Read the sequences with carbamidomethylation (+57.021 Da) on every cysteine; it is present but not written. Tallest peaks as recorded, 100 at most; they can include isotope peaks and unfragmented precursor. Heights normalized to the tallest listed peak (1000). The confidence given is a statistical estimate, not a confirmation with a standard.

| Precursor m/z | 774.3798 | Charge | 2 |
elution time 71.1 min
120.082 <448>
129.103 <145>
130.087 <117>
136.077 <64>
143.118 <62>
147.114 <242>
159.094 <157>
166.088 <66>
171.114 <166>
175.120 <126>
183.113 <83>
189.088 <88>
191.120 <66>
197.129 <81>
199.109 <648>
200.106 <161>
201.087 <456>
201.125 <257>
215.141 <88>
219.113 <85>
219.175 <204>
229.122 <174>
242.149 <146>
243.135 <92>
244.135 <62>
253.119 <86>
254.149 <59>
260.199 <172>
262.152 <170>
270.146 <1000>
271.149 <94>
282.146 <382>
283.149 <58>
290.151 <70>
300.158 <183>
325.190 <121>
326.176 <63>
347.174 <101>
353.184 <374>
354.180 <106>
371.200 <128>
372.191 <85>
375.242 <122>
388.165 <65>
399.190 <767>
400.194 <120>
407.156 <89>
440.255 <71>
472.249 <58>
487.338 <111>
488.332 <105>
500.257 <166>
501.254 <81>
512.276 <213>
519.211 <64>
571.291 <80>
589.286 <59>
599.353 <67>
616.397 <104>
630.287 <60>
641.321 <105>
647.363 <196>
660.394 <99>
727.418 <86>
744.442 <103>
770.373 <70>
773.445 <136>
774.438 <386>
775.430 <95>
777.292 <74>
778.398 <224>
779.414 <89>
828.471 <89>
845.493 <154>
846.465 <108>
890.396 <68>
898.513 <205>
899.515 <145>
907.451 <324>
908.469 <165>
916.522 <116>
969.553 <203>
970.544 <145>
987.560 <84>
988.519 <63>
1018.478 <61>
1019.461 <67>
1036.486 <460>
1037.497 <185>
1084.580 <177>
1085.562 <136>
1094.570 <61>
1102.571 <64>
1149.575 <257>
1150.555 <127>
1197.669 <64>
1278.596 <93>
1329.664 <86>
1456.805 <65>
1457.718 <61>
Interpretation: [Formyl]-AVAEIEEMCNILK
Certainty: very likely, 85%
Alternative assignments: -
Mass error: +5.1 ppm; Share of listed intensity explained: 43%; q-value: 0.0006
Peak assignments:
m/z 147.114: y1
m/z 260.199: y2
m/z 647.363: y5
m/z 778.398: y6
m/z 907.451: y7
m/z 1036.486: y8
m/z 1149.575: y9
m/z 1278.596: y10
m/z 199.109: b2
m/z 270.146: b3
m/z 399.190: b4
m/z 512.276: b5
m/z 641.321: b6
m/z 770.373: b7
m/z 129.103: y1-H2O
m/z 130.087: y1-NH3
m/z 1018.478: y8-H2O
m/z 1019.461: y8-NH3
m/z 171.114: a2
m/z 242.149: a3
m/z 282.146: int(VAE-H2O)
m/z 300.158: int(VAE)
m/z 388.165: int(CNI)
m/z 501.254: int(CNIL)
m/z 519.211: int(MCNI)
m/z 271.149: b3 isotope
m/z 283.149: int(VAE-H2O) isotope
m/z 400.194: b4 isotope
m/z 1037.497: y8 isotope

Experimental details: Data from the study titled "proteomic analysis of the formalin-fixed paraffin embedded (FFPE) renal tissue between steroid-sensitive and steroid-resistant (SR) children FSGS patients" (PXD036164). Taxon: Homo sapiens. Conditions of this sample: material: kidney biopsy, formalin-fixed paraffin-embedded; clinical group: focal segmental glomerulosclerosis (children). The protein sample was treated with trypsin for digestion. The mass spectrometer used was Q Exactive HF, with HCD as the fragmentation method.